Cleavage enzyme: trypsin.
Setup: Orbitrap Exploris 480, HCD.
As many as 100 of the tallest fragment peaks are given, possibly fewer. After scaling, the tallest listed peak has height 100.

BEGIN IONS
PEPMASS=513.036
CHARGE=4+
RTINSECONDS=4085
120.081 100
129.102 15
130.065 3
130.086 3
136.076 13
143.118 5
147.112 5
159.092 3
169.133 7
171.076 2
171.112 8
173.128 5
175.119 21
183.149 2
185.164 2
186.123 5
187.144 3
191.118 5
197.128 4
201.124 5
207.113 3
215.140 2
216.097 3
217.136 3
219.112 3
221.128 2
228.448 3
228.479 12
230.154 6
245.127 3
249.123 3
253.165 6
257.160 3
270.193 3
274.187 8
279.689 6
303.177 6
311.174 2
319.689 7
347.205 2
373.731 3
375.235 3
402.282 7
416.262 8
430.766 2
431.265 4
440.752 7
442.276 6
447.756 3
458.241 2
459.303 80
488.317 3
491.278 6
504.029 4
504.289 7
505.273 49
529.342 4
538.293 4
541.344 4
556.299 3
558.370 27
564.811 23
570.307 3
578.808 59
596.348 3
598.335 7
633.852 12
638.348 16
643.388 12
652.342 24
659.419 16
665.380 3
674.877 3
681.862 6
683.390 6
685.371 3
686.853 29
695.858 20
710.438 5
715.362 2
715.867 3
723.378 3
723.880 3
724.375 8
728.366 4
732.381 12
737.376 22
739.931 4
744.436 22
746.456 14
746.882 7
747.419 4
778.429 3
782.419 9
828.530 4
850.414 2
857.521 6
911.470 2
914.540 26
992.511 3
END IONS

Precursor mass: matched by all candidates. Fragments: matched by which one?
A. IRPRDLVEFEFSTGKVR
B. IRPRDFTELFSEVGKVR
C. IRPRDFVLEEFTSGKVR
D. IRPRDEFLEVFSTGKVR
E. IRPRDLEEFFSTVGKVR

Candidate E: IRPRDLEEFFSTVGKVR. Matches (b and y ions) = 7 for A, 12 for B, 7 for C, 8 for D and 17 for E.

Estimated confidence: 99%
What each peak is:
mz,ion
120.081,imm(F)
459.303,y4
578.808,b9++
505.273,b8++
686.853,b11-H2O++
558.370,y5
652.342,b10++
737.376,b12-H2O++
175.119,y1
695.858,b11++
659.419,y6
746.456,y7
274.187,y2
440.752,b7++
319.689,b5++
402.282,y3
230.154,y4++
253.165,b2-NH3
442.276,y4-NH3
279.689,y5++
173.128,internal-TV-CO
201.124,internal-TV
186.123,internal-GK
541.344,y5-NH3
270.193,b2
257.160,y2-NH3
992.511,b8-NH3
373.731,y7++
311.174,b5-NH3++